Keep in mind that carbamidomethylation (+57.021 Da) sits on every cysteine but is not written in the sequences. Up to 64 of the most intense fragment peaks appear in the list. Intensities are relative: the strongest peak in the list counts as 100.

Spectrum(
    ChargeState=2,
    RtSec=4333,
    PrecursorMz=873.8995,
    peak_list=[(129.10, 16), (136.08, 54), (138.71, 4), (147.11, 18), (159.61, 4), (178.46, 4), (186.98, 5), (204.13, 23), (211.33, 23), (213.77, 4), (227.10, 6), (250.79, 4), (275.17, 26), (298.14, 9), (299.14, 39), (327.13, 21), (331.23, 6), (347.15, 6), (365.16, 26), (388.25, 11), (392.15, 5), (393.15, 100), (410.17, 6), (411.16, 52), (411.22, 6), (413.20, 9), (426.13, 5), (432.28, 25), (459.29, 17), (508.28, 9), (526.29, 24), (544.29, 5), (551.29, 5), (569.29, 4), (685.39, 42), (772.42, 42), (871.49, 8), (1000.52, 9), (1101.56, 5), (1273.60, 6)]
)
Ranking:
#1 YYM(ox)DGTEVSPEALAGK (confidence 99%)
Precursor error: +1.5 ppm; Backbone bonds with an ion: 11 of 15; Residues whose order the peaks leave open: M3-G5, P10-E11
Ions assigned: 129.10 (y1-H2O) | 136.08 (Imm-Y) | 147.11 (y1) | 204.13 (y2) | 227.10 (internal-PE) | 275.17 (y3) | 298.14 (internal-PEA) | 299.14 (a2) | 327.13 (b2) | 388.25 (y4) | 410.17 (b3-CH4SO) | 411.22 (internal-PEAL) | 426.13 (internal-YM(ox)D) | 459.29 (y5) | 551.29 (y11++) | 685.39 (y7) | 772.42 (y8) | 871.49 (y9) | 1000.52 (y10) | 1101.56 (y11)

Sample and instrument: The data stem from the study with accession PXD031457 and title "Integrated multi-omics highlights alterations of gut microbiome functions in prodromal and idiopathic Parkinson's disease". Recorded for this sample: organism: human gut metagenome; material: feces; clinical group: idiopathic REM sleep behaviour disorder. The digest was prepared with trypsin. The mass spectrometer used for acquisition was Q Exactive HF.